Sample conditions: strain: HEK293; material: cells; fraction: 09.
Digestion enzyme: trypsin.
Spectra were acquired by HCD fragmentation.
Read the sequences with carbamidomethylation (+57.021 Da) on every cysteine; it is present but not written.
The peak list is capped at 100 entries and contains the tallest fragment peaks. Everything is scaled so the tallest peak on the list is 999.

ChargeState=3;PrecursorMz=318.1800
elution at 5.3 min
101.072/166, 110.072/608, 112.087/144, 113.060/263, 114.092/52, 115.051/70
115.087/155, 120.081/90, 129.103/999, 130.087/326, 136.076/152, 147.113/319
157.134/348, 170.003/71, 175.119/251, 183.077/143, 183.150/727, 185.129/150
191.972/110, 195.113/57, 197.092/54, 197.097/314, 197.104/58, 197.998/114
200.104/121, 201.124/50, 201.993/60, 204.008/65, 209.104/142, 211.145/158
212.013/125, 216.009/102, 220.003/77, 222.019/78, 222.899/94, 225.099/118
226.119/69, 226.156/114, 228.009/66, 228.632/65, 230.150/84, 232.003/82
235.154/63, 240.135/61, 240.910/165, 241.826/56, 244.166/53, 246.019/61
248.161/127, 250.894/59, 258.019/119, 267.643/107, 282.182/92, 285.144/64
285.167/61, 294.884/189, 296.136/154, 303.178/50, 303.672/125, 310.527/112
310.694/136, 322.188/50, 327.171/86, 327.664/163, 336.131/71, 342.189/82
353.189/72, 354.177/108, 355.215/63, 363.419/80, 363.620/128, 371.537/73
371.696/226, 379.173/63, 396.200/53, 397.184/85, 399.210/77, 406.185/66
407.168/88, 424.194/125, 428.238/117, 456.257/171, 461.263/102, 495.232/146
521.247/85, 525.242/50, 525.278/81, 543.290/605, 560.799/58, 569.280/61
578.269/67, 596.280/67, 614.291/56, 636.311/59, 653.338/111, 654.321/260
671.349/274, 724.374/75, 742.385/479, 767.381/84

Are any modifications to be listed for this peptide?
No, none.

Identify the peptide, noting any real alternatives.
1. PLAQSHATK 0.99

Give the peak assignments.
101.072 -> imm(Q); 110.072 -> imm(H); 129.103 -> y1-H2O+; 130.087 -> y1-NH3+; 147.113 -> y1+; 183.150 -> a2+; 211.145 -> b2+; 228.632 -> y4++; 230.150 -> y2-H2O+; 248.161 -> y2+; 282.182 -> b3+; 296.136 -> internal SHA; 327.171 -> y6-H2O++; 327.664 -> y6-NH3++; 353.189 -> b7++; 371.696 -> y7++; 397.184 -> internal SHAT; 424.194 -> internal AQSH; 428.238 -> y8++; 456.257 -> y4+; 525.278 -> y5-H2O+; 543.290 -> y5+; 653.338 -> y6-H2O+; 654.321 -> y6-NH3+; 671.349 -> y6+; 724.374 -> y7-H2O+; 742.385 -> y7+

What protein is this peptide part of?
Myoglobin (MB, P02144), residues 89 to 97.